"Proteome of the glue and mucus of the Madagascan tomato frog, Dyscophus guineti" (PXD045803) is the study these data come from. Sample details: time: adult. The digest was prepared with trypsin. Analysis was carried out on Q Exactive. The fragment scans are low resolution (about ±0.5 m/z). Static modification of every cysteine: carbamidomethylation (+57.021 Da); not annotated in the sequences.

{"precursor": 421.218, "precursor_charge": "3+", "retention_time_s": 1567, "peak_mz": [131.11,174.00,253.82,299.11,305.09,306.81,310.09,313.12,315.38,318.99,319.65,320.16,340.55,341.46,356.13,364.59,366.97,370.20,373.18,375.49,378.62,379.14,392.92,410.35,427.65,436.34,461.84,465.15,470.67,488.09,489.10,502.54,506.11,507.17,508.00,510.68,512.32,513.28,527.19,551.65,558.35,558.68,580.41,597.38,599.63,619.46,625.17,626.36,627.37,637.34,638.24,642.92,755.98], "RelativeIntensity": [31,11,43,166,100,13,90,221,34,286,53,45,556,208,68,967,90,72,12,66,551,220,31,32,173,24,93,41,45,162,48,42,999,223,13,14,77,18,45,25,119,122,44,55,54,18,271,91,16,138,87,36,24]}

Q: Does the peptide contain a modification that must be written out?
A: Negative.

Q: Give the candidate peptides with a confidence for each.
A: FHINLMNSGTK, very high, 99%

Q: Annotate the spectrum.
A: 305.09 y3, 506.11 y5, 253.82 y5(2+), 637.34 y6, 318.99 y6(2+), 512.32 b4, 625.17 b5, 313.12 b5(2+), 378.62 b6(2+), 558.68 b10(2+), 310.09 y6-H2O(2+), 507.17 y5 M+1, 513.28 b4 M+1, 626.36 b5 M+1

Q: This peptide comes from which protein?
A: Galectin (A0AAU7BBU7), residues 44 to 54.

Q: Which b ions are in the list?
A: b4, b5, b6 and b10.